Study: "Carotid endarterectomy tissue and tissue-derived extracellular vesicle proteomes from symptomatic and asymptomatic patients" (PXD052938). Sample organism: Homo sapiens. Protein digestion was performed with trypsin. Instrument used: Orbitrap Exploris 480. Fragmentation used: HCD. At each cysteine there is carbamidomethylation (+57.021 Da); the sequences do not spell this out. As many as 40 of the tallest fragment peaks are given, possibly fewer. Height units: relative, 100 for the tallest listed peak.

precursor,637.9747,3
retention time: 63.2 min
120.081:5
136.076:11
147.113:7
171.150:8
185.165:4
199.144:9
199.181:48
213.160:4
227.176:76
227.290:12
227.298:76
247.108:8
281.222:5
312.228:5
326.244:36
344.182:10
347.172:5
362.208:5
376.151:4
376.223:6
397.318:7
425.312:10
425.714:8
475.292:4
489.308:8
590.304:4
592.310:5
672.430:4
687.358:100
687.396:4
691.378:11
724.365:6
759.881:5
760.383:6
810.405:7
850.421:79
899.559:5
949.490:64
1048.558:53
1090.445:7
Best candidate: EYTAGREADDIVNW[+31.9898]LK
Reliability: 0.40
Other candidates: other (0.60)
Fragment annotation: 691.38: y5; 136.08: imm Y; 1090.45: b10-H2O; 810.41: y14++; 147.11: y1; 760.38: y13++ iso1; 724.37: y12++; 759.88: y13++; 592.31: y4; 376.15: b3-H2O